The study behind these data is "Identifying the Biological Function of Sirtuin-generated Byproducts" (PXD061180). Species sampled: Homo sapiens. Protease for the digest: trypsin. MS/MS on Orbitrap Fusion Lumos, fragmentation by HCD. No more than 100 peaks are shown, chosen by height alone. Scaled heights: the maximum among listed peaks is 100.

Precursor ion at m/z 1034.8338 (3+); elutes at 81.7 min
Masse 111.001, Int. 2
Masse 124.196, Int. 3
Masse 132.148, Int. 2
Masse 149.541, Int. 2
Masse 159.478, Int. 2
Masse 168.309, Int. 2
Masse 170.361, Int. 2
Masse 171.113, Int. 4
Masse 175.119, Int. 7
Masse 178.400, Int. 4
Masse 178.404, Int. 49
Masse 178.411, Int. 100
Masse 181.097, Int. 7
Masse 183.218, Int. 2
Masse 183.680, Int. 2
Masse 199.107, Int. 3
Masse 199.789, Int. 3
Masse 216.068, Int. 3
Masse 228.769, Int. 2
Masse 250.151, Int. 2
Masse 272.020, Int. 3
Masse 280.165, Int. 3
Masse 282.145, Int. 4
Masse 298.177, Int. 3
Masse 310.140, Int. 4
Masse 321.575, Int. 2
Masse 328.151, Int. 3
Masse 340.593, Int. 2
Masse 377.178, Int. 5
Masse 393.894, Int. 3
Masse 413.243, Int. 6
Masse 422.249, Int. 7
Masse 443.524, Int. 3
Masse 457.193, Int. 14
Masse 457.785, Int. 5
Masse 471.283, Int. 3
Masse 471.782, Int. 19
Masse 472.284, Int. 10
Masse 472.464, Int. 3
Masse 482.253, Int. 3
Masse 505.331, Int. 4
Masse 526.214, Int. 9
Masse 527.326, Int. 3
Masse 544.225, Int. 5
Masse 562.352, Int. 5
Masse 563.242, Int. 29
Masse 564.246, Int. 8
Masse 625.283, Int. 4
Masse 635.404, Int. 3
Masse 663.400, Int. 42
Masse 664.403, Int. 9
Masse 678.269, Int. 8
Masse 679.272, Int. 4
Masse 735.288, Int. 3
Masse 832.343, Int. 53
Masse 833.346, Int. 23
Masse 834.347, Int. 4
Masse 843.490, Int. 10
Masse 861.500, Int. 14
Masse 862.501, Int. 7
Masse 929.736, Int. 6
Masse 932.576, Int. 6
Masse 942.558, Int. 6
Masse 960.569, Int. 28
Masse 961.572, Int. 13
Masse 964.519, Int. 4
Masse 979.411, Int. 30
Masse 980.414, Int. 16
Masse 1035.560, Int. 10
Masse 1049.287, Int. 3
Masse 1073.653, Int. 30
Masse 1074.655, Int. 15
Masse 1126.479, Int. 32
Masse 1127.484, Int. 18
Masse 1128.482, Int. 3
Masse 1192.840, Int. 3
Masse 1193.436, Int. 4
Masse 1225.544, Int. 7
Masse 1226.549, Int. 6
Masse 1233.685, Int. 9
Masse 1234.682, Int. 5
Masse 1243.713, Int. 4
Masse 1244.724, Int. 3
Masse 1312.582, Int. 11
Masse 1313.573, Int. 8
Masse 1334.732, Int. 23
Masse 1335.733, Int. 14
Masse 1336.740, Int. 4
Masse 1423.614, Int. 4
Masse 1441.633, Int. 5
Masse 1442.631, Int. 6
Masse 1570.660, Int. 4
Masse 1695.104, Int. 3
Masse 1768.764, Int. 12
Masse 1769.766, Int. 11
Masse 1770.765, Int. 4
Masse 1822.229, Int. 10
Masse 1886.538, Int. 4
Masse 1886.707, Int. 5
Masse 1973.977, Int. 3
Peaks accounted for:
175.119,y1+ +R
377.178,y3+ +SD
563.242,y5+ +GE
678.269,y6+ +N(deam)
735.288,y7+ +G
832.343,y8+ +P
979.411,y9+ +F
1126.479,y10+ +F
1225.544,y11+ +V
1312.582,y12+ +S
1441.633,y13+ +E
1570.660,y14+ +E
1768.764,y16+ +PT
505.331,b2+ +(tmtpro)-SL
562.352,b3+ +G
663.400,b4+ +T
861.500,b6+ +PT
960.569,b7+ +V
1073.653,b8+ +I
1233.685,b9+ +C(cam)
1334.732,b10+ +T
1423.614,y13-H2O+
843.490,b6-H2O+
942.558,b7-H2O+
635.404,a4+
932.576,a7+
171.113,internal LG
181.097,internal TP-H2O
199.107,internal TP
280.165,internal PTV-H2O
298.177,internal PTV
310.140,internal PTE-H2O
328.151,internal PTE
457.193,internal PTEE
544.225,internal PTEES
132.148,reporter ion
564.246,y5+ 13C
664.403,b4+ 13C
679.272,y6+ 13C
833.346,y8+ 13C
834.347,y8+ 13C2
862.501,b6+ 13C
961.572,b7+ 13C
980.414,y9+ 13C
1074.655,b8+ 13C
1127.484,y10+ 13C
1128.482,y10+ 13C2
1226.549,y11+ 13C
1234.682,b9+ 13C
1335.733,b10+ 13C
1336.740,b10+ 13C2
1442.631,y13+ 13C
1769.766,y16+ 13C
1770.765,y16+ 13C2
ID: (tmtpro)-SLGTPTVIC(cam)TPTEESVFFPGN(deam)GESDR - 99%
Modifications: a TMTpro tag on the N-terminus, carbamidomethylation on C9 and deamidation on N21
Molecular formula: C128[13C]7H209N31[15N]2O48S
Calculated monoisotopic mass: 3101.4824 Da
Error: -0.9 ppm
Intensity explained: 64%
Bond coverage: 20 of 25
Protein's organism: Homo sapiens
Residues the ladder does not order: S1-L2, P5-T6, P11-T12, G22-E23, S24-D25